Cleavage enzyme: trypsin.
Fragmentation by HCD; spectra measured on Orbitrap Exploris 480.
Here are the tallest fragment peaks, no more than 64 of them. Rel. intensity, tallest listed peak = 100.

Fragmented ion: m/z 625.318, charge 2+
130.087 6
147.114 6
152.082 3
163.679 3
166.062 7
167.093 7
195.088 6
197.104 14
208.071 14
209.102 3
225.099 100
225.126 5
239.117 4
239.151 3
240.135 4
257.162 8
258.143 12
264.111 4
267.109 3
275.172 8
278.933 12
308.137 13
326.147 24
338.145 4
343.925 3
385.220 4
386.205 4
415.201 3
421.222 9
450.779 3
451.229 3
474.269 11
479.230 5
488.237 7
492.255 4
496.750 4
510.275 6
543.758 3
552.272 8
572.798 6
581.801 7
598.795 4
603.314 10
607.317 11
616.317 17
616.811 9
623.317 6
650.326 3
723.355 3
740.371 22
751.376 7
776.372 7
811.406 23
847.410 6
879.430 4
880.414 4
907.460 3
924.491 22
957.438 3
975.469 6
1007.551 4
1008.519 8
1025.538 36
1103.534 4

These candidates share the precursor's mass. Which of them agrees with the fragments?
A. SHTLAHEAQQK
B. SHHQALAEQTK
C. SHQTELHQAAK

A
Matched ions (b and y): 18 for A, 6 for B and 6 for C.

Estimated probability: 0.99
Peak annotations: y1-NH3 (130.087) | y1 (147.114) | a2 (197.104) | internal-AH (209.102) | b2 (225.099) | internal-HT (239.117) | y2-H2O (257.162) | y2-NH3 (258.143) | internal-HE (267.109) | y2 (275.172) | b3-H2O (308.137) | b3 (326.147) | internal-AHE (338.145) | y3-H2O (385.220) | y3-NH3 (386.205) | b8-H2O^2 (415.201) | b4-H2O (421.222) | internal-LAHE (451.229) | y4 (474.269) | b9-H2O^2 (479.230) | b9^2 (488.237) | b5-H2O (492.255) | b5 (510.275) | b10-NH3^2 (543.758) | b10^2 (552.272) | y10-H2O^2 (572.798) | y10^2 (581.801) | y5 (603.314) | p-H2O^2 (616.317) | p-NH3^2 (616.811) | y6 (740.371) | b7 (776.372) | y7 (811.406) | b8 (847.410) | y8-NH3 (907.460) | y8 (924.491) | b9 (975.469) | y9-NH3 (1008.519) | y9 (1025.538) | b10 (1103.534)